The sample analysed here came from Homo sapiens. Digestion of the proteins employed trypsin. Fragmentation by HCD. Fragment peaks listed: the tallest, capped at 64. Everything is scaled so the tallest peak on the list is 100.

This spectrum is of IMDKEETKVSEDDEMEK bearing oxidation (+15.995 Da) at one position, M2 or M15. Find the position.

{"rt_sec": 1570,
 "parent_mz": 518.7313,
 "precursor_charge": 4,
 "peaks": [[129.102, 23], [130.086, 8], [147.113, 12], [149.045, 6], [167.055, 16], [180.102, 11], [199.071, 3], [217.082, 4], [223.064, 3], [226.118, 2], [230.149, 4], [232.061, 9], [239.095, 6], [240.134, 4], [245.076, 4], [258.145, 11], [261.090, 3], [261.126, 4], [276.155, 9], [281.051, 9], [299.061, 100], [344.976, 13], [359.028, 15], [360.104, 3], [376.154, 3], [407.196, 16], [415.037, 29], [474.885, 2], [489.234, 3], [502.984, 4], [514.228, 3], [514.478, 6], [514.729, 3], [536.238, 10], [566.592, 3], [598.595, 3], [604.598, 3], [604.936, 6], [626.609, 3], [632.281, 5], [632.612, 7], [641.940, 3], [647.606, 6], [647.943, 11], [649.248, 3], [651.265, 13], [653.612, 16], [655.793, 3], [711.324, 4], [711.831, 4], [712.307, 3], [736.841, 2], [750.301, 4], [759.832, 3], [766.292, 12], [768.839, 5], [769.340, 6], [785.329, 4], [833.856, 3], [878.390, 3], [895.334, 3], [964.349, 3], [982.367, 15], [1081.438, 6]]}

M2, not M15, is consistent with y(3) at 407.196, y(5) at 651.265 and y(8) at 982.367. The modification is located at M2, i.e. IM[Oxidation]DKEETKVSEDDEMEK.

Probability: 0.99
Interpreted peaks:
129.102 → y(1)-H2O
130.086 → y(1)-NH3
147.113 → y(1)
258.145 → y(2)-H2O
261.126 → b(2)
276.155 → y(2)
360.104 → EDD internal
376.154 → b(3)
407.196 → y(3)
514.228 → precursor-H2O⁴⁺
514.478 → precursor-NH3⁴⁺
514.729 → precursor-NH3⁴⁺ M+1
536.238 → y(4)
604.598 → y(15)³⁺
604.936 → y(15)³⁺ M+1
651.265 → y(5)
653.612 → y(16)³⁺
655.793 → y(11)²⁺
711.324 → b(12)²⁺
711.831 → b(12)²⁺ M+1
759.832 → b(13)-H2O²⁺
766.292 → y(6)
768.839 → b(13)²⁺
769.340 → b(13)²⁺ M+1
895.334 → y(7)
964.349 → y(8)-H2O
982.367 → y(8)
1081.438 → y(9)